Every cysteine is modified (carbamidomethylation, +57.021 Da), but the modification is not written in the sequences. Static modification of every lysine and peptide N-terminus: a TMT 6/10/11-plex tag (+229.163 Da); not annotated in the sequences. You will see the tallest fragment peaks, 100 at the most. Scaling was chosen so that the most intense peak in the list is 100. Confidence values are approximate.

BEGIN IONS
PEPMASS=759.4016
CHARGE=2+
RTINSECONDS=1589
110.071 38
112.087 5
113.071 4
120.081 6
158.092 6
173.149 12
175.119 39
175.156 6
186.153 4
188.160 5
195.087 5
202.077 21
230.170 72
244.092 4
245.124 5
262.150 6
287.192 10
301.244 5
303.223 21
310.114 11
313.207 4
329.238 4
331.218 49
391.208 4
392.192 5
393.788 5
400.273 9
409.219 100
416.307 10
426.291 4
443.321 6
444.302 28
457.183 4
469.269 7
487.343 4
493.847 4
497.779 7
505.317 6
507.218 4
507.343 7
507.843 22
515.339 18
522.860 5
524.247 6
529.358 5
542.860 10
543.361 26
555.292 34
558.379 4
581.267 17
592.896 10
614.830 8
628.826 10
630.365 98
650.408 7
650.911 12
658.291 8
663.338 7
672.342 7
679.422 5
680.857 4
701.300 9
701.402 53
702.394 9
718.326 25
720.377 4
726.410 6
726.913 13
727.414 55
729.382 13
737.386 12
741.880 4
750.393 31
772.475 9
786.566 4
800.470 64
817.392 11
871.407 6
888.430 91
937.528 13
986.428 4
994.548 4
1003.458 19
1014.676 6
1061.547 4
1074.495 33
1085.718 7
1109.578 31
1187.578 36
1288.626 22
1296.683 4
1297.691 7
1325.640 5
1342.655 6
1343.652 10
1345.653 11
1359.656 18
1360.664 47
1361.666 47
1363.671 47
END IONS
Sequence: TLADAVHGDFSR, secure
Theoretical neutral mass: 1516.7837 Da
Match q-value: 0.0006
Precursor neutral mass: 1516.789 Da
Annotation: 409.219 = y(3), 630.365 = b(4), 888.430 = y(8), 230.170 = cleaved tag, 800.470 = b(6), 701.402 = b(5), 331.218 = b(1), 175.119 = y(1), 110.071 = Imm-H, 1187.578 = y(11), 555.292 = b(9) 2+, 1074.495 = y(10), 750.393 = precursor-H2O 2+, 1109.578 = b(9), 444.302 = b(2), 718.326 = y(6), 303.223 = a(1), 1003.458 = y(9), 515.339 = b(3), 581.267 = y(5), 937.528 = b(7), 817.392 = y(7), 310.114 = internal HGD, 416.307 = a(2), 628.826 = b(10) 2+, 772.475 = a(6), 701.300 = y(6)-NH3, 663.338 = b(11)-H2O 2+, 469.269 = b(7) 2+, 497.779 = b(8) 2+, 672.342 = b(11) 2+, 262.150 = y(2), 120.081 = Imm-F, 524.247 = y(4), 871.407 = y(8)-NH3, 158.092 = y(1)-NH3, 195.087 = internal HG, 392.192 = y(3)-NH3, 112.087 = Imm-R-NH3, 245.124 = y(2)-NH3, 507.218 = y(4)-NH3, 986.428 = y(9)-NH3, 457.183 = internal HGDF, 391.208 = y(3)-H2O, 994.548 = b(8), 487.343 = a(3), 426.291 = b(2)-H2O

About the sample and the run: The analysed material came from Chryseobacterium sp. P567. Sample conditions: strain: WX1; material: cells; time: 24 h; medium: doxycycline degradation medium. Digestion was done with trypsin. Mass spectrometer Orbitrap Exploris 480, fragmentation HCD.